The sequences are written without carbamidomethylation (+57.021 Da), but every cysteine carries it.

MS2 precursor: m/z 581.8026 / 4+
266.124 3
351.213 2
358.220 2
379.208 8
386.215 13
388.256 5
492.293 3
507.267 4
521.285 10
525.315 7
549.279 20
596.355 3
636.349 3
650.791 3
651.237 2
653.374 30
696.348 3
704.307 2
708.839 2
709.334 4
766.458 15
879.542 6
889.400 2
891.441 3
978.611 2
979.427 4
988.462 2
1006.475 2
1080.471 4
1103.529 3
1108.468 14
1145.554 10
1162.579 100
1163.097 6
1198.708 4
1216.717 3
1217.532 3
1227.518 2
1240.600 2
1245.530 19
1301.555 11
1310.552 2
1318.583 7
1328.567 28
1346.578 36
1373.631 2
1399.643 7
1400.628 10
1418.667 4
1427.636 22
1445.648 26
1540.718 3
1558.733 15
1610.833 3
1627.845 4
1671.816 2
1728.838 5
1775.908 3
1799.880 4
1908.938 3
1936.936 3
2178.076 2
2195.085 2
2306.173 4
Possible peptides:
#1 [Gln->pyro-Glu]-QTVDHITLDFDQFKKHIQK | 0.90
Elemental formula: C106H162N28O31 | Calculated monoisotopic mass: 2323.1961 Da | Error: -6.4 ppm | Matched intensity: 6% | Backbone bonds with an ion: 6 of 18 | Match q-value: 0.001 | Protein match: Nuclear transport factor 2 family protein (D1631_05850, A0A3M7TDX1) | Protein positions: 33-51 | Precursor neutral mass: 2323.181 Da
Peak annotations: 388.256 y3+; 525.315 y4+; 891.441 b8+; 988.462 b9-H2O+; 1006.475 b9+; 1671.816 b14+; 1799.880 b15+; 1908.938 a16+; 1936.936 b16+; 2178.076 b18+

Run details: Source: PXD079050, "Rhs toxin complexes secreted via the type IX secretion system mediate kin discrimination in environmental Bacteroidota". This one is from Chryseobacterium nematophagum. Sample conditions: material: culture supernatant (secreted proteins); genotype: wild type; time: overnight culture; extract: TCA precipitation. Digested with trypsin. Spectra were acquired on timsTOF HT.